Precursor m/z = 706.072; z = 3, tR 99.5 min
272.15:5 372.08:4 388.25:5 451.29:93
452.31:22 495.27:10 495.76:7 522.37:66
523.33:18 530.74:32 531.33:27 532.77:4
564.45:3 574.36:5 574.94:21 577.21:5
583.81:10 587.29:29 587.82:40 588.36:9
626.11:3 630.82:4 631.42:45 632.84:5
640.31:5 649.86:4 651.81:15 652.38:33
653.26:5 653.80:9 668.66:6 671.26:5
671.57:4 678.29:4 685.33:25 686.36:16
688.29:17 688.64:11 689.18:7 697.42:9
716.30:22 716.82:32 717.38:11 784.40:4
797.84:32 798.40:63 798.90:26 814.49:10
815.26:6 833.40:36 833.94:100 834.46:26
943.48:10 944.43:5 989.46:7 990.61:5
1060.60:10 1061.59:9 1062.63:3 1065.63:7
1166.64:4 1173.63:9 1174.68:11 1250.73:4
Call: (+304.21)-TIEDLLAIEEYAK(+304.21)
Est. probability: 99%
Alternatives: nothing close
PTMs: a TMTpro tag on the N-terminus and a TMTpro tag on K13; Molecular formula: C84[13C]14H160N16[15N]4O30; Theoretical neutral mass: 2115.1960 Da; Matched intensity: 54%; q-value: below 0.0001; Observed mass: 2115.194 Da; Order not fixed by the main ion series: T1-L6
Annotation: 451.29 y1 | 522.37 y2 | 685.33 y3 | 814.49 y4 | 943.48 y5 | 564.45 y7^2 | 989.46 b6 | 495.27 b6^2 | 1060.60 b7 | 530.74 b7^2 | 1173.63 b8 | 587.82 b8^2 | 652.38 b9^2 | 716.82 b10^2 | 798.40 b11^2 | 833.94 b12^2 | 452.31 y1 13C | 523.33 y2 13C | 944.43 y5 13C | 990.61 b6 13C

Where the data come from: The sample material stems from Streptomyces formicae. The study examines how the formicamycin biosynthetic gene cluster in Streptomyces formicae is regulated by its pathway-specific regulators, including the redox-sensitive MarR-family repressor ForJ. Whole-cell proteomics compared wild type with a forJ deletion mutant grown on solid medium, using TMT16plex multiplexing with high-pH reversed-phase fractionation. Sample conditions: material: whole-cell biomass; medium: SFM agar; time: 5 days growth. Proteolysis was carried out with trypsin. Tandem mass spectra were obtained on Orbitrap Eclipse by means of CID fragmentation. Fragment m/z values are accurate only to about 0.5.